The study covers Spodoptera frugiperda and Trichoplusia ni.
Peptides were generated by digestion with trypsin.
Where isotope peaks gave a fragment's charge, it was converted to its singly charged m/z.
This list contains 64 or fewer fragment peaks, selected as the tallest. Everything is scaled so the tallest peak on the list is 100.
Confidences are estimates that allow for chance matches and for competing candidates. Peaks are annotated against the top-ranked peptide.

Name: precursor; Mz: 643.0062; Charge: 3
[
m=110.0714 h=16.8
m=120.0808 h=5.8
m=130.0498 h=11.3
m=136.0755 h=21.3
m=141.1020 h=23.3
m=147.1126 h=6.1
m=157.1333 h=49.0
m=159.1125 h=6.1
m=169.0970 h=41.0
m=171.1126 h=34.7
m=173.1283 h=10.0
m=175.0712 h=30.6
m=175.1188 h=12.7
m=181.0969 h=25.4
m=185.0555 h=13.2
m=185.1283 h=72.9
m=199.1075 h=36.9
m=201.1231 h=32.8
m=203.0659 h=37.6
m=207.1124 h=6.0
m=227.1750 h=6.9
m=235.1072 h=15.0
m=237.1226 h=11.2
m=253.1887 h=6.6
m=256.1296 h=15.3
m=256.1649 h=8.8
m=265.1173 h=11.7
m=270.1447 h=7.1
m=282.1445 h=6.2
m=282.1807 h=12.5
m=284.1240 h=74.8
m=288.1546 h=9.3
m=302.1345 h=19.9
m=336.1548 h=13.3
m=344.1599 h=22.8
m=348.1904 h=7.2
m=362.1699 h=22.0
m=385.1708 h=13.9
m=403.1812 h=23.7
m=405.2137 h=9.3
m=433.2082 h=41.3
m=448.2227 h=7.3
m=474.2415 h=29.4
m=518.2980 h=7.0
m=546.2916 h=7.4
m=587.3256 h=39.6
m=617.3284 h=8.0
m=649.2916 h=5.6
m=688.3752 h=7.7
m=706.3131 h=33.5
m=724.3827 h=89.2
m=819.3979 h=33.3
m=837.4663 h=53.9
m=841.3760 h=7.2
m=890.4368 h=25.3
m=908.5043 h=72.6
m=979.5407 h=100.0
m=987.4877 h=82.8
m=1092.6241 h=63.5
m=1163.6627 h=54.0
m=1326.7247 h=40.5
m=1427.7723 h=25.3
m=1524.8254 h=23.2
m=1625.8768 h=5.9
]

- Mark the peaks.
  - y9, 979.5407
- y6, 724.3827
- b3-H2O, 284.1240
- int(AL), 185.1283
- y8, 908.5043
- y10, 1092.6241
- y11, 1163.6627
- y7, 837.4663
- int(AL-CO), 157.1333
- int(PTYA), 433.2082
- y12, 1326.7247
- y5, 587.3256
- b2, 203.0659
- int(TP), 199.1075
- int(TP-CO), 171.1126
- int(VT), 201.1231
- a2, 175.0712
- y4, 474.2415
- int(TP-H2O), 181.0969
- y13, 1427.7723
- b4, 403.1812
- y14, 1524.8254
- int(PTY-H2O), 344.1599
- int(PTY), 362.1699
- Imm-Y, 136.0755
- b3, 302.1345
- Imm-H, 110.0714
- int(YA), 235.1072
- b4-H2O, 385.1708
- int(TYA), 336.1548
- b2-H2O, 185.0555
- y1, 175.1188
- int(TY), 265.1173
- int(TY-CO), 237.1226
- int(VT-CO), 173.1283
- int(SVT), 288.1546
- int(ALA), 256.1649
- int(PTYALA), 617.3284
- int(PTYAL), 546.2916
- int(YAL), 348.1904
- int(SVT-H2O), 270.1447
- int(YA-CO), 207.1124
- y15, 1625.8768

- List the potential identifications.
  DSVTPTYALAALHINNAR
P(correct): 0.99

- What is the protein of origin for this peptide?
  Glucose-6-phosphate 1-dehydrogenase (LOC118273666, A0A9R0DBD5, Spodoptera frugiperda), residues 310 to 327 (not unique: other genes encoding it, 1).